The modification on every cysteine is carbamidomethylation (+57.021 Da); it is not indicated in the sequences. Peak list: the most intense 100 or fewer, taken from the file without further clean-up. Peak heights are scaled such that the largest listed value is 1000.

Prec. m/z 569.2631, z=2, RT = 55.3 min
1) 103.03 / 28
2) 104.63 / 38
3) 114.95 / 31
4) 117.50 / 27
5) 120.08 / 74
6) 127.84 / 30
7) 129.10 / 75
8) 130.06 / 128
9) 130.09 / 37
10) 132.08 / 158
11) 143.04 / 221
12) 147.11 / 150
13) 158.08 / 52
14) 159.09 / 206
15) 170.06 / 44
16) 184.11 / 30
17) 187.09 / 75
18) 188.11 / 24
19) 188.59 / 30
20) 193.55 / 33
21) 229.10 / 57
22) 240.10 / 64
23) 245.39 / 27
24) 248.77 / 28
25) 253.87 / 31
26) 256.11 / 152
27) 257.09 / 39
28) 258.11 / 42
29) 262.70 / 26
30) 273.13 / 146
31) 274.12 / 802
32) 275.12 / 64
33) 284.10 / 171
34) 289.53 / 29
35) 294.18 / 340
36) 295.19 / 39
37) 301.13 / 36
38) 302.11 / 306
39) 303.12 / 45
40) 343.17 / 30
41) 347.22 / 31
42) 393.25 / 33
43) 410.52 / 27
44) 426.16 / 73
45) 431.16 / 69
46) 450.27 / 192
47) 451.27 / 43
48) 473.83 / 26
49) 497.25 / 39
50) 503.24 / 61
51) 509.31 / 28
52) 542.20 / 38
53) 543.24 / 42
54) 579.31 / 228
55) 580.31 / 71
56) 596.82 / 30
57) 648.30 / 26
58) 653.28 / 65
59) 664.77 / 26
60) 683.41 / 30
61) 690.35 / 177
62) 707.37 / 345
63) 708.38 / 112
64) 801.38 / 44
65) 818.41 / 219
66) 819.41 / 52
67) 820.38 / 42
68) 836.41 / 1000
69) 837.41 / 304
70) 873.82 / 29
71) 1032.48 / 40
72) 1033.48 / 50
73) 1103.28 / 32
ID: N(+0.98)WEQEGVFK
Match confidence: very strong
Formula: C52H72N12O17 | Explained intensity: 70% | Cleavages seen: 7 of 8 | Source protein: Mucin-5B (MUC5B, Q9HC84) | Location: 1578-1586 | Stretches of unproven order: N1-W2
Annotation: imm. F = 120.08; y1-H2O = 129.10; y1-NH3 = 130.09; y1 = 147.11; imm. W = 159.09; int(EQ-H2O) = 240.10; int(EQ) = 258.11; a2 = 274.12; a2 M+1 = 275.12; b2-H2O = 284.10; y2 = 294.18; y2 M+1 = 295.19; b2 = 302.11; b2 M+1 = 303.12; y3 = 393.25; b3 = 431.16; y4 = 450.27; y4 M+1 = 451.27; y8-NH3²⁺ = 503.24; y5 = 579.31; y5 M+1 = 580.31; y6-NH3 = 690.35; y6 = 707.37; y6 M+1 = 708.38; y7-H2O = 818.41; y7-H2O M+1 = 819.41; y7 = 836.41; y7 M+1 = 837.41

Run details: Species sampled: Homo sapiens. For digestion, trypsin was used. Fragmentation = HCD.